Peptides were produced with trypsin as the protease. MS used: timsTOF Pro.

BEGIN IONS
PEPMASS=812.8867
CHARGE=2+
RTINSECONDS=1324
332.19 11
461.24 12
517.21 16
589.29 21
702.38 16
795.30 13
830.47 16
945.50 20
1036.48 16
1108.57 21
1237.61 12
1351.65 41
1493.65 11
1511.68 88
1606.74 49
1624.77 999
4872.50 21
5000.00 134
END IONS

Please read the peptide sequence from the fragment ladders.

A neutral mass of 1623.759 Da follows from the precursor at m/z 812.8867 with charge 2+.

Reading the y ions from the C-terminus, with water plus a proton (19.018) as the start:
y? 332.19: +313.17 = an unassigned stretch
y? 461.24: +129.05 = E
y? 589.29: +128.05 = Q
y? 702.38: +113.09 = L/I
y? 830.47: +128.09 = K
y? 945.50: +115.03 = D
y? 1108.57: +163.07 = Y
y? 1237.61: +129.04 = E
y? 1351.65: +114.04 = N
y? 1511.68: +160.03 = C(+57.02)
Whole peptide (MH+) minus the last y ion: 113.09 = L/I

The b series is read from the N-terminus and starts from a proton (1.007):
b? 517.21: +516.20 = an unassigned stretch
b? 795.30: +278.09 = perhaps D + Y, or F + M, or M + M(+15.99) (order unknown)
b? 1036.48: +241.18 = perhaps K + L/I (order unknown)

Putting the steps together: LC[Carbamidomethyl]NEYDKLQE[gap 313.17]. This is not a full sequence. Any L could be I.

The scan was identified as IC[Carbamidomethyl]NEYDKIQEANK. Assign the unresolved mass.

313.17 = ANK (calculated 313.175)
The whole peptide comes to 1623.756 Da, against 1623.759 measured.

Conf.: high
Ion assignments:
332.19: y3
461.24: y4
517.21: b4
589.29: y5
702.38: y6
795.30: b6
830.47: y7
945.50: y8
1036.48: b8
1108.57: y9
1237.61: y10
1351.65: y11
1511.68: y12
1624.77: p